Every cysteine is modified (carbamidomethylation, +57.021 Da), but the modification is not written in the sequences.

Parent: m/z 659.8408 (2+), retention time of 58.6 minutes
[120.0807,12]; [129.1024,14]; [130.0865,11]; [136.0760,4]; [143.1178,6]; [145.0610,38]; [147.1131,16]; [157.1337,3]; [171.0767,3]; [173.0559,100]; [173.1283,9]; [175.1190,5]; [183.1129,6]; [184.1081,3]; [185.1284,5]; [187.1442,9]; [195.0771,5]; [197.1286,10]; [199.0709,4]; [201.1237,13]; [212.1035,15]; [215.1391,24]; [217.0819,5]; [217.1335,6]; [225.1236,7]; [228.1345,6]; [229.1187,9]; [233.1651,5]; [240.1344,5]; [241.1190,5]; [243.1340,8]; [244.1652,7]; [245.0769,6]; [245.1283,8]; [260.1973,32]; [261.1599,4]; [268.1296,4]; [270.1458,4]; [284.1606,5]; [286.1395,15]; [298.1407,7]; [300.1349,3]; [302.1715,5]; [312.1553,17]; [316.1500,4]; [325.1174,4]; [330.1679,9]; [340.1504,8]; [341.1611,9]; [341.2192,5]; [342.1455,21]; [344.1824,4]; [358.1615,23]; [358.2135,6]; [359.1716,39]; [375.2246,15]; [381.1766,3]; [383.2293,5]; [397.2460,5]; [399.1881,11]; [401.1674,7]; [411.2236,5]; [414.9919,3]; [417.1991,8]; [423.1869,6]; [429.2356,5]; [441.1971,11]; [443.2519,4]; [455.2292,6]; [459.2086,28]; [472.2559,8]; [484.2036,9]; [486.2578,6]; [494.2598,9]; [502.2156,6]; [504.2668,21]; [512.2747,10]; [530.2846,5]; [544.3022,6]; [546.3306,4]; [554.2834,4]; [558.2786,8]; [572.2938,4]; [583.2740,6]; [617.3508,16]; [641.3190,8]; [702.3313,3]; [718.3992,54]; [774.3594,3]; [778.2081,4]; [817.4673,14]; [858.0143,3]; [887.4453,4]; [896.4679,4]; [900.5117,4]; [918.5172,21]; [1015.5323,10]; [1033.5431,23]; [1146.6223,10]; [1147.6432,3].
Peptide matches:
1. [+43.0058]-ELDTVTLEDIK - confident
PTMs: carbamylation on the N-terminus | Share of listed intensity explained: 67% | Bonds covered: 10 of 10 | From protein: 26S proteasome non-ATPase regulatory subunit 3 (PSMD3, O43242) | Protein's organism: Homo sapiens | Neutral mass: 1317.667 Da | Stretches of unproven order: none
What each peak is: 129.10 (y(1)-H2O), 130.09 (y(1)-NH3), 145.06 (a(1)), 147.11 (y(1)), 173.06 (b(1)), 173.13 (TV-CO internal), 183.11 (TV-H2O internal), 187.14 (TL-CO internal), 197.13 (TL-H2O internal), 199.07 (DT-H2O internal), 201.12 (TV internal), 215.14 (TL internal), 217.08 (DT internal), 225.12 (LE-H2O internal), 229.12 (LD internal), 243.13 (LE internal), 245.08 (ED internal), 260.20 (y(2)), 268.13 (b(2)-H2O), 284.16 (TVT-H2O internal), 286.14 (b(2)), 298.14 (DTV-H2O internal), 302.17 (TVT internal), 312.16 (LDT-H2O internal), 316.15 (DTV internal), 330.17 (LDT internal), 340.15 (LED-H2O internal), 344.18 (TLE internal), 358.16 (LED internal), 375.22 (y(3)), 401.17 (b(3)), 417.20 (DTVT internal), 429.24 (LDTV internal), 443.25 (VTLE internal), 459.21 (TLED internal), 484.20 (b(4)-H2O), 486.26 (y(4)-H2O), 502.22 (b(4)), 504.27 (y(4)), 583.27 (b(5)-H2O), 617.35 (y(5)), 702.33 (b(6)), 718.40 (y(6)), 817.47 (y(7)), 900.51 (y(8)-H2O), 918.52 (y(8)), 1015.53 (y(9)-H2O), 1033.54 (y(9)), 1146.62 (y(10))

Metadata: This sample is of Homo sapiens origin. Experimental condition: clinical group: histologically normal; time: adult; material: monocytes; extract: basic reversed-phase peptide fractionation; method: basic reversed-phase fractionation, LTQ Orbitrap Elite; fraction: 24. Digestion was done with trypsin. For these spectra the fragmentation method was HCD.